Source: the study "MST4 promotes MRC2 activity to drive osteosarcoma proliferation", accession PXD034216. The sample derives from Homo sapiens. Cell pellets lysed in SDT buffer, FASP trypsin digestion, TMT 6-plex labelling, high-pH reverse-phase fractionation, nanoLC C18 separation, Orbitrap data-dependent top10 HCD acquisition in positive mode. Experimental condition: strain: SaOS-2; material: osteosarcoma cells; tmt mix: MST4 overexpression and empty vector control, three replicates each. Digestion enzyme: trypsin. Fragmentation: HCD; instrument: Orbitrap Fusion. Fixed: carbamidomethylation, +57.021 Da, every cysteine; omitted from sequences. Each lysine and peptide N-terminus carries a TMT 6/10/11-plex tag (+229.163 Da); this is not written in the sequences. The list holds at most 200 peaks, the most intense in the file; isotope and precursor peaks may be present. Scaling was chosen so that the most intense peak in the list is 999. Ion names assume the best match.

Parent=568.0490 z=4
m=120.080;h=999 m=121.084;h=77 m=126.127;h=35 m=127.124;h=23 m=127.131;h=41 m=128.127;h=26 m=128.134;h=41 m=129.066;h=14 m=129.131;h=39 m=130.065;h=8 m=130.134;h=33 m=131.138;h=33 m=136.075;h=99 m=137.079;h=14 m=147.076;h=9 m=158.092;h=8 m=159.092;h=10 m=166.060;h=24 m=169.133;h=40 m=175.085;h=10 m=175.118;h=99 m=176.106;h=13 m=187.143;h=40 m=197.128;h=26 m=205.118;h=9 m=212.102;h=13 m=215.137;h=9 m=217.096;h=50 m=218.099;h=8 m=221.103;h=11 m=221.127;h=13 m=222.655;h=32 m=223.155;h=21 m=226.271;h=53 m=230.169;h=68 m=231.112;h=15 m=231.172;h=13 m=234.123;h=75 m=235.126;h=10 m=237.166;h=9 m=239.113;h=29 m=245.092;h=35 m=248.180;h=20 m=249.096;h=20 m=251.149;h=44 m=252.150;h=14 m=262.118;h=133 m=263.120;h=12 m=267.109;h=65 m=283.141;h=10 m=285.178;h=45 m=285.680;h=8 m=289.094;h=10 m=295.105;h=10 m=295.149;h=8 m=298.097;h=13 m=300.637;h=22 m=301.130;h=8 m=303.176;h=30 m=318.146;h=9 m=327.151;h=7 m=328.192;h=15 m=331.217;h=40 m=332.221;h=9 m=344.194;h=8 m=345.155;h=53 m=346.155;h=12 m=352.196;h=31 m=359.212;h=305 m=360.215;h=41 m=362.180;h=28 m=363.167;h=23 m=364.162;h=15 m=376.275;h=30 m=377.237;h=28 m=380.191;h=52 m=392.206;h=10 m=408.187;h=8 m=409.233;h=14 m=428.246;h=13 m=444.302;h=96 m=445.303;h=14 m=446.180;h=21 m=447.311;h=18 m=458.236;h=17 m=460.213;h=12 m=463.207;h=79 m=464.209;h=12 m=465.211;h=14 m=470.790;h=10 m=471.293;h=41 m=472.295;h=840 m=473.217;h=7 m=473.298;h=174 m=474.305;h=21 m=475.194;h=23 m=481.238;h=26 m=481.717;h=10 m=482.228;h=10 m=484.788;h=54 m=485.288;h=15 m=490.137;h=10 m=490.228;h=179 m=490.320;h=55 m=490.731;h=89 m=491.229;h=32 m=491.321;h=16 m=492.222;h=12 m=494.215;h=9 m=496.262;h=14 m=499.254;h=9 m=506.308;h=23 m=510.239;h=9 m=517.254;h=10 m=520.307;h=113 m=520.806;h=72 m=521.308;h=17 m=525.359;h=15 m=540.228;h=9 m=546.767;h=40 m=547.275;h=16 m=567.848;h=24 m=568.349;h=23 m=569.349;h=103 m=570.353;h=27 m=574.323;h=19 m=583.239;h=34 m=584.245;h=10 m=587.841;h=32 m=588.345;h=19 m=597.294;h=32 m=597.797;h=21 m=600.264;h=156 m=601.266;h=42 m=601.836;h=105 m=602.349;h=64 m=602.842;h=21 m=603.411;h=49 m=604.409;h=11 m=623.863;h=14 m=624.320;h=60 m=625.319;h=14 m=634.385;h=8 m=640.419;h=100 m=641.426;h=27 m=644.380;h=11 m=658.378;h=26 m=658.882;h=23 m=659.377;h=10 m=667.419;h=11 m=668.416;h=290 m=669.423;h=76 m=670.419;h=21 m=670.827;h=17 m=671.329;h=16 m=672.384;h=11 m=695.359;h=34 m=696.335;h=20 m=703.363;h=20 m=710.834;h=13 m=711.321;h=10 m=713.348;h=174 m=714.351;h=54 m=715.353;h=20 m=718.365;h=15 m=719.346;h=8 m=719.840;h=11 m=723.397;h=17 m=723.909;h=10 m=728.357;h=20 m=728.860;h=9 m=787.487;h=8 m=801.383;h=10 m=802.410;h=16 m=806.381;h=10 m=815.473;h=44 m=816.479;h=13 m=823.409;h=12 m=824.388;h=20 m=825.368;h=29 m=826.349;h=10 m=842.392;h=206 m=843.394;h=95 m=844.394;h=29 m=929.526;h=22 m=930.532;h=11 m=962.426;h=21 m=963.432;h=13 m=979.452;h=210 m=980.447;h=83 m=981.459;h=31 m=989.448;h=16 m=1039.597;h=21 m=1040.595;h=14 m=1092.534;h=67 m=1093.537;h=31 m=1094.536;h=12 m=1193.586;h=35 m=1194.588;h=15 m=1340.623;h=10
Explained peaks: Imm-F 120.080, b2 472.295, b1 359.212, b4 668.416, y7 979.452, y6 842.392, y7++ 490.228, b2 isotope 473.298, y5 713.348, y4 600.264, internal FN 262.118, a4 640.419, y1 175.118, a2 444.302, y6 isotope 843.394, y7++ isotope 490.731, y7 isotope 980.447, y3 463.207, Imm-F isotope 121.084, b4 isotope 669.423, internal FN-CO 234.123, intact tag 230.169, y8 1092.534, internal HE 267.109, y5 isotope 714.351, internal NFT-H2O 345.155, internal IHE 380.191, internal IH 251.149, y4 isotope 601.266, tag reporter 127.131, tag reporter 128.134, b1 isotope 360.215, internal TI-CO 187.143, internal PV-CO 169.133, a1 331.217, y8++ 546.767, tag reporter 129.131, tag reporter 126.127, y9 1193.586, y4-NH3 583.239, tag reporter 130.134, tag reporter 131.138, y9++ 597.294, y7++ 2nd isotope 491.229, y7 2nd isotope 981.459, y8 isotope 1093.537, internal TIH 352.196, y2 303.176, y6 2nd isotope 844.394, internal HE-CO 239.113, y6-NH3 825.368, internal IHE-H2O 362.180, a4 isotope 641.426, internal PV 197.128, tag reporter 128.127, internal TIHE 481.238, tag reporter 127.124, internal NFT 363.167, b6 929.526, y4++ 300.637, y3-NH3 446.180, b2 2nd isotope 474.305, internal IH-CO 223.155, y9++ isotope 597.797, y7-NH3 962.426, y5 2nd isotope 715.353, y6-H2O 824.388, internal HE-H2O 249.096, internal PVFN 458.236, y10++ 670.827, y10++ isotope 671.329, y9 isotope 1194.588, a2 isotope 445.303, internal IH isotope 252.150, internal HC 298.097, y7-NH3 isotope 963.432, intact tag isotope 231.172, y8 2nd isotope 1094.536, internal FN isotope 263.120, y3 isotope 464.209, b6 isotope 930.532, y12++ 801.383, internal FN-CO isotope 235.126, y7-NH3++ 481.717, y4-NH3 isotope 584.245, internal HEIH 517.254, internal CQ 289.094, a1 isotope 332.221, internal TI 215.137, internal PVF 344.194, y1-NH3 158.092, y7+++ 327.151
Peptide: EIPVFNFTIHEIHCQR (confidence 0.99)
Mods: only the fixed ones
Molecular formula: C100[13C]4H158N27[15N]O27S
Monoisotopic mass: 2268.1676 Da
Mass error: -0.3 ppm
Matched intensity: 73%
From protein: TRAF-type zinc finger domain-containing protein 1 (TRAFD1, O14545)
Protein's organism: Homo sapiens
Observed mass: 2268.167 Da